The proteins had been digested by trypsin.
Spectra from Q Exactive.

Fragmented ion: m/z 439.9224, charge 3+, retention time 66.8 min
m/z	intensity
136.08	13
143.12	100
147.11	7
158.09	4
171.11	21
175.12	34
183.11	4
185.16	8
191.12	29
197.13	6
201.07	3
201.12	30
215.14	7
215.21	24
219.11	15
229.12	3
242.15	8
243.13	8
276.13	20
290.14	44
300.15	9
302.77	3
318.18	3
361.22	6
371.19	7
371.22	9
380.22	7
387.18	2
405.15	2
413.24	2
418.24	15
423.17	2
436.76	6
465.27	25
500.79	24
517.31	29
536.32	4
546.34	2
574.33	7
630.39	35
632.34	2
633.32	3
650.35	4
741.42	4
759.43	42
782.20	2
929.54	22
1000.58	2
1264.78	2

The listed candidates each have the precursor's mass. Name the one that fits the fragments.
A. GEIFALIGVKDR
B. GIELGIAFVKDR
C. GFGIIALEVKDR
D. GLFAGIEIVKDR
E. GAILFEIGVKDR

Option D. Count the b and y ions that match: 6 for A, 8 for B, 6 for C, 15 for D and 6 for E.

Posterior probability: 99%
Matched peaks:
a2: 143.12
y2: 290.14
y6: 759.43
y5: 630.39
y1: 175.12
y4: 517.31
int(FA-28): 191.12
y8^2: 465.27
y9^2: 500.79
y8: 929.54
b2: 171.11
int(FAG): 276.13
int(FA): 219.11
y3: 418.24
y6-18^2: 371.22
int(GIE): 300.15
int(AGI): 242.15
int(IE): 243.13
y6^2: 380.22
int(AGIE): 371.19
int(IE-28): 215.14
y10^2: 574.33
y7^2: 436.76
y1-17: 158.09
y6-18: 741.42
b3: 318.18
int(GIEI): 413.24
y9: 1000.58